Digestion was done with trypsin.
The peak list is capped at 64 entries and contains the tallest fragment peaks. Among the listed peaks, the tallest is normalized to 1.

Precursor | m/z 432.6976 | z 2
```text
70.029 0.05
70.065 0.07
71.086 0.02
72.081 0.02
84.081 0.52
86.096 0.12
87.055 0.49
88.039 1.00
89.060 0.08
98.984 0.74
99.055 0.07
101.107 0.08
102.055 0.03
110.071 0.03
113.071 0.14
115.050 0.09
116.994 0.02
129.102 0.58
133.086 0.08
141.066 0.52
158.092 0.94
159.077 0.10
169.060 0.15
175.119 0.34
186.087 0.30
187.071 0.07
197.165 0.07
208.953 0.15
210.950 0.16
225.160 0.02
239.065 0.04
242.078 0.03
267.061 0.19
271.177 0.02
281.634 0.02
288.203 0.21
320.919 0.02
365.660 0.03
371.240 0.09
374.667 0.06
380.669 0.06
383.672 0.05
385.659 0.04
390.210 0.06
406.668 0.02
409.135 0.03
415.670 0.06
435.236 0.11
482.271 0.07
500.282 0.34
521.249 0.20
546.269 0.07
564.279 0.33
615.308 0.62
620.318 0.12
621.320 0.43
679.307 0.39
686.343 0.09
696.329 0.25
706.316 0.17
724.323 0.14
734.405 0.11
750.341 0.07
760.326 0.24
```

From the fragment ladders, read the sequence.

The precursor m/z of 432.6976 at charge 2+ translates to a neutral mass of 863.381 Da.

We read the y series from the C-terminus, starting from water plus a proton (19.018):
y1 175.119: +156.101 = R
y2 288.203: +113.084 = L/I
y3 435.236: +147.033 = M(+15.99)
y4 564.279: +129.043 = E
y5 679.307: +115.028 = D
y6 750.341: +71.034 = A
Whole peptide (MH+) minus the last y ion: 114.05 = N

NADEM(ox)LR, calculated mass 863.381 Da, is the peptide that was matched. Caveat: nothing in these steps tells L from I.

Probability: 99%
Identified fragments: 175.119 [y1]; 288.203 [y2]; 435.236 [y3]; 564.279 [y4]; 679.307 [y5]; 750.341 [y6]; 186.087 [b2]; 271.177 [y2-NH3]; 371.240 [y3-CH4SO]; 500.282 [y4-CH4SO]; 546.269 [y4-H2O]; 615.308 [y5-CH4SO]; 686.343 [y6-CH4SO]; 169.060 [b2-NH3]; 87.055 [a1]; 158.092 [a2]; 86.096 [L/I immonium]; 88.039 [D immonium]; 102.055 [E immonium]